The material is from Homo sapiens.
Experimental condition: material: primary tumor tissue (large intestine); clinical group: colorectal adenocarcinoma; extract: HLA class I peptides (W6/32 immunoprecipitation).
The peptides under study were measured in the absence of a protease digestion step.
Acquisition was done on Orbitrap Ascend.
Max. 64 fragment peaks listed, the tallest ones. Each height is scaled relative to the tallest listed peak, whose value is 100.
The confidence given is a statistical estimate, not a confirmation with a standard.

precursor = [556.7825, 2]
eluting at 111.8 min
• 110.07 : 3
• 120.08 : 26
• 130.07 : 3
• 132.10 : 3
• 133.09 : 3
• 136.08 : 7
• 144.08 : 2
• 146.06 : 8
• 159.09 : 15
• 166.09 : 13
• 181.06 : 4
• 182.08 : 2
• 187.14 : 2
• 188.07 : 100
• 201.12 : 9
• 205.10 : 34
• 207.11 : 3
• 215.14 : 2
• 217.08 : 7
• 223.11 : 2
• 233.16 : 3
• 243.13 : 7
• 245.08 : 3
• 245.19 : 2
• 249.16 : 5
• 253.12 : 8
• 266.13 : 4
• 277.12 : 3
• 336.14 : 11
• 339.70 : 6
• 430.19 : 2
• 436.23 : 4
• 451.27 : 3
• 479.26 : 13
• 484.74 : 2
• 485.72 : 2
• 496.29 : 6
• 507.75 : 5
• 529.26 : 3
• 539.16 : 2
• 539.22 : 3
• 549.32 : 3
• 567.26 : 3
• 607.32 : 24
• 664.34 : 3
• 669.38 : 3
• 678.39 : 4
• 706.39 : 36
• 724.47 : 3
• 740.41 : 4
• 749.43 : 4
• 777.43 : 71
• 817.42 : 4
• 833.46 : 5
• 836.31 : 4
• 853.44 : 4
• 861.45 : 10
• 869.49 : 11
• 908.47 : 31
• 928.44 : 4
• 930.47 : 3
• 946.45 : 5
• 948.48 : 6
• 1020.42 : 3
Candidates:
#1 DILHQVAMW: 99%
Calculated mass: 1111.5485 Da
Share of listed intensity explained: 44%
Cleavages seen: 5 of 8
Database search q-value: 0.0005
Protein's organism: Homo sapiens
Order taken from the database: D1-H4
Identified fragments: 205.10: y1 +W | 336.14: y2 +M | 479.26: b4 | 607.32: b5 +Q | 706.39: b6 +V | 777.43: b7 +A | 908.47: b8 +M | 201.12: a2 | 451.27: a4 | 678.39: a6 | 266.13: int(HQ) | 436.23: int(HQVA) | 110.07: Imm-H | 159.09: Imm-W
Likely interfering peptide: DESLRFLSF, 2+, precursor 557.28. Ions: 166.09: y1 | 245.08: b2 | 253.12: y2 | 669.38: y5 | 861.45: b7 | 869.49: y7 | 948.48: b8